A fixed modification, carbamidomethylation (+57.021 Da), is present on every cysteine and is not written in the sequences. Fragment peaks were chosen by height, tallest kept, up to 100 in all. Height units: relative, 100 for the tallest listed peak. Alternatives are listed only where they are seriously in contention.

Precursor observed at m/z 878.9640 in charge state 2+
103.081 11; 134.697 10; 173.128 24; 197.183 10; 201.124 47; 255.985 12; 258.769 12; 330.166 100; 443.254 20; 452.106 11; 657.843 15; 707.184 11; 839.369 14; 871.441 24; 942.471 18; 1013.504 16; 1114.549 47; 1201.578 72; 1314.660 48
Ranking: {"SLEIISTAASHSNSAIR": "99%"}
Modified residues: none; Formula: C73H125N23O27; Calculated monoisotopic mass: 1755.9115 Da; Precursor mass error: +1.1 ppm; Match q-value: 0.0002; Protein's organism: Homo sapiens; Observed mass: 1755.913 Da; Order not shown by the fragments: S1-L2, S10-R17
Annotation: 173.128 is a2 | 201.124 is b2 | 330.166 is b3 | 443.254 is b4 | 657.843 is y13^2 | 871.441 is y8 | 942.471 is y9 | 1013.504 is y10 | 1114.549 is y11 | 1201.578 is y12 | 1314.660 is y13

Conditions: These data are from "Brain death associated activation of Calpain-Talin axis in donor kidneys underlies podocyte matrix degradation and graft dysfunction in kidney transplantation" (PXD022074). The sample originates from Homo sapiens. Peptides were produced with trypsin as the protease. Mass spectrometer: Q Exactive HF.